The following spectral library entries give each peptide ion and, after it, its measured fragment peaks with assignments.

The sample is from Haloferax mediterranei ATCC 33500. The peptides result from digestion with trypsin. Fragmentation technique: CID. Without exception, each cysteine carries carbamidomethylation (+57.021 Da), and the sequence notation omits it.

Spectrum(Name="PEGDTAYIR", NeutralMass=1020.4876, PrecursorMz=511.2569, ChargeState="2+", mz_values=[60.044, 61.040, 86.095, 120.094, 129.102, 159.092, 162.087, 173.054, 175.119, 185.127, 199.108, 214.163, 221.110, 226.169, 227.101, 244.165, 271.180, 273.119, 285.106, 288.202, 291.132, 299.172, 311.169, 317.177, 326.188, 363.060, 369.686, 375.202, 393.225, 399.143, 404.486, 408.198, 409.249, 412.883, 413.138, 425.214, 434.151, 451.263, 455.202, 458.446, 478.207, 482.192, 488.280, 496.547, 500.170, 501.168, 502.248, 502.675, 515.699, 522.305, 525.180, 537.001, 571.236, 613.204, 619.211, 629.740, 655.227, 680.289, 700.278, 704.401, 763.298, 764.296, 847.536, 925.443], intensity_values=[51, 39, 20, 28, 18, 24, 38, 83, 59, 15, 51, 22, 28, 39, 62, 63, 21, 30, 16, 52, 73, 16, 23, 18, 38, 29, 33, 36, 26, 23, 58, 29, 23, 17, 24, 16, 100, 24, 26, 43, 17, 28, 25, 51, 35, 42, 57, 18, 48, 33, 33, 24, 18, 39, 18, 29, 16, 49, 22, 38, 23, 32, 35, 17], ion=["", "", "imm(L/I)", "", "", "", "", "", "y1", "", "a2", "", "", "", "b2", "", "y2-NH3", "", "", "y2", "", "", "", "", "", "", "y6^2", "", "", "", "", "", "", "", "", "", "", "y3", "", "", "", "b5-H2O", "", "", "", "", "parent-H2O^2", "", "", "y4", "", "", "b6", "", "", "", "", "", "", "", "", "", "", ""])
Match probability: 90%